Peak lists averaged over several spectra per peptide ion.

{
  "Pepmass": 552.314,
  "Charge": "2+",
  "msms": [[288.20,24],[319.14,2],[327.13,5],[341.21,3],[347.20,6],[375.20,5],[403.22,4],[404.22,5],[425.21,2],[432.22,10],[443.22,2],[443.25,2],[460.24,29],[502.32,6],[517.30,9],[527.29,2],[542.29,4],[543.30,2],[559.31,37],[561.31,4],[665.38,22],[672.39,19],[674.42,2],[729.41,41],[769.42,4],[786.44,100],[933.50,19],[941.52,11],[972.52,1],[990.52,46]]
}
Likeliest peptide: LGFGGLVGDLR
Conf.: near certain
PTMs: none
Matched intensity: 85%
Cleavages seen: 9 of 10
Identified fragments: 786.44 [y8] | 990.52 [y10] | 729.41 [y7] | 559.31 [y5] | 460.24 [y4] | 288.20 [y2] | 672.39 [y6] | 933.50 [y9] | 432.22 [b5] | 347.20 [a4] | 404.22 [a5] | 375.20 [b4] | 769.42 [y8-NH3] | 403.22 [y3] | 542.29 [y5-NH3] | 527.29 [b6-H2O] | 319.14 [int(GFGG)] | 543.30 [precursor-H2O^2] | 443.22 [y4-NH3] | 972.52 [y10-H2O]

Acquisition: The sample derives from Zea mays. MS2 fragmentation method: CID.